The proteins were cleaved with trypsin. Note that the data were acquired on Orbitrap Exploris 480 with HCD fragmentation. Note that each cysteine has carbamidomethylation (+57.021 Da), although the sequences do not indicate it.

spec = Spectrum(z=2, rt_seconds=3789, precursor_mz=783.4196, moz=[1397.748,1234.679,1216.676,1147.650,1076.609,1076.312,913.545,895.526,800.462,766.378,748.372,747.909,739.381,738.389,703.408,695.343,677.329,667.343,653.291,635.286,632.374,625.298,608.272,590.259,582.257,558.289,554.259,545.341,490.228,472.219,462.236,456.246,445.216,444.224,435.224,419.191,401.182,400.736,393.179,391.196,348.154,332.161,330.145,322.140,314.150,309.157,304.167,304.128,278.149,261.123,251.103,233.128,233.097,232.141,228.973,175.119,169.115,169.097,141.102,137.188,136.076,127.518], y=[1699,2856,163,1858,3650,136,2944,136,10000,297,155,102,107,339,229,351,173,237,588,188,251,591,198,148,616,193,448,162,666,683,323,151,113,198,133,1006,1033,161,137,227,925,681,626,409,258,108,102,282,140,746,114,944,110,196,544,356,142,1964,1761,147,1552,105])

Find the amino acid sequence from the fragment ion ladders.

The precursor ion (m/z 783.4196, charge 2+) has a neutral mass of 1564.825 Da.

Stepping through the y ions from the C-terminus, beginning from water plus a proton (19.018):
y1 175.119: +156.101 = R
y2 232.141: +57.022 = G
y ion 545.341: +313.200 = an unassigned stretch
y ion 632.374: +87.033 = S
y ion 703.408: +71.034 = A
y ion 800.462: +97.054 = P
y ion 913.545: +113.083 = L/I
y ion 1076.609: +163.064 = Y
y ion 1147.650: +71.041 = A
y ion 1234.679: +87.029 = S
y ion 1397.748: +163.069 = Y
Mass difference, last y ion to MH+: 168.08 = a gap, perhaps A + P

b series from the N-terminal end, starting value H+ (1.007):
b2 169.097: +168.090 = a gap, perhaps A + P
b3 332.161: +163.064 = Y
b4 419.191: +87.030 = S
b5 490.228: +71.037 = A
b6 653.291: +163.063 = Y
b7 766.378: +113.087 = L/I

Putting the steps together: (168.090 Da)YSAYLPAS(313.200 Da)GR. This is not a full sequence. L = Leu or Ile.

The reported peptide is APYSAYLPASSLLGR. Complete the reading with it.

168.090 Da is AP, whose residues add up to 168.090.
313.200 Da is SLL, whose residues add up to 313.200.
Its calculated mass is 1564.825 Da, and the precursor gives 1564.825.

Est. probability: 99%
What each peak is: 136.076 [Imm-Y] | 141.102 [a2] | 169.097 [b2] | 175.119 [y1] | 232.141 [y2] | 233.128 [int. PY-CO] | 251.103 [int. YS] | 261.123 [int. PY] | 304.128 [int. YSA-H2O] | 304.167 [a3] | 314.150 [b3-H2O] | 322.140 [int. YSA] | 330.145 [int. PYS-H2O] | 332.161 [b3] | 348.154 [int. PYS] | 391.196 [a4] | 400.736 [y8^2+] | 401.182 [b4-H2O] | 419.191 [b4] | 435.224 [int. SAYL] | 456.246 [int. PASSL] | 462.236 [a5] | 472.219 [b5-H2O] | 490.228 [b5] | 545.341 [y5] | 582.257 [int. PYSAY] | 625.298 [a6] | 632.374 [y6] | 635.286 [b6-H2O] | 653.291 [b6] | 695.343 [int. PYSAYL] | 703.408 [y7] | 739.381 [y14-NH3^2+] | 747.909 [y14^2+] | 748.372 [b7-H2O] | 766.378 [b7] | 800.462 [y8] | 895.526 [y9-H2O] | 913.545 [y9] | 1076.609 [y10] | 1147.650 [y11] | 1216.676 [y12-H2O] | 1234.679 [y12] | 1397.748 [y13]